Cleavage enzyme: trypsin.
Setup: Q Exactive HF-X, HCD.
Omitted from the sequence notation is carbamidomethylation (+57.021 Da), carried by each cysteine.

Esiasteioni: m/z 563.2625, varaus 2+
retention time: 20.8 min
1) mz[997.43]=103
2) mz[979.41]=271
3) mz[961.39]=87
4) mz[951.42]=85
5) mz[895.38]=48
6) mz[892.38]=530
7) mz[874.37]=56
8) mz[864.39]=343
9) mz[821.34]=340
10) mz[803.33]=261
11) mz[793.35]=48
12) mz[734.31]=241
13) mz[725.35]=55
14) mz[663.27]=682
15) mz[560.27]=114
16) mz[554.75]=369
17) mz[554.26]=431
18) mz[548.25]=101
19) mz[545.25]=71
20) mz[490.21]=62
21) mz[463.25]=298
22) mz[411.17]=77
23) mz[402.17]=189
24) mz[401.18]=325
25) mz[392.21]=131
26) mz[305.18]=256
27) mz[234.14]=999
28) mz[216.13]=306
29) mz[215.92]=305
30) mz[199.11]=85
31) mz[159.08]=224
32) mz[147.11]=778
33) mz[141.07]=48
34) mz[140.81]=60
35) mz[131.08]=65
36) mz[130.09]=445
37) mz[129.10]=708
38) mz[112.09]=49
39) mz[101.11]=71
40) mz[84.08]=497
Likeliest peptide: REDFDASASK
How sure: 99%
Monoisotopic mass: 1124.5098 Da | Precursor mass error: +0.6 ppm | Bond coverage: 7 of 9
Fragment matches: y2 = 234.14; y1 = 147.11; y1-H2O = 129.10; b5 = 663.27; b8 = 892.38; imm. K-NH3 = 84.08; y1-NH3 = 130.09; precursor-H2O 2+ = 554.26; precursor-NH3 2+ = 554.75; a8 = 864.39; b7 = 821.34; b3 = 401.18; y2-H2O = 216.13; y5 = 463.25; b9 = 979.41; b7-H2O = 803.33; y3 = 305.18; b6 = 734.31; internal AS = 159.08; b7-H2O 2+ = 402.17; y4 = 392.21; y6-H2O = 560.27; b4 = 548.25; b9-H2O = 961.39; a9 = 951.42; b7 2+ = 411.17; imm. K = 101.11; internal AS-CO = 131.08; b9 2+ = 490.21; b8-H2O = 874.37; y7 = 725.35; imm. R-NH3 = 112.09; internal AS-H2O = 141.07; a7 = 793.35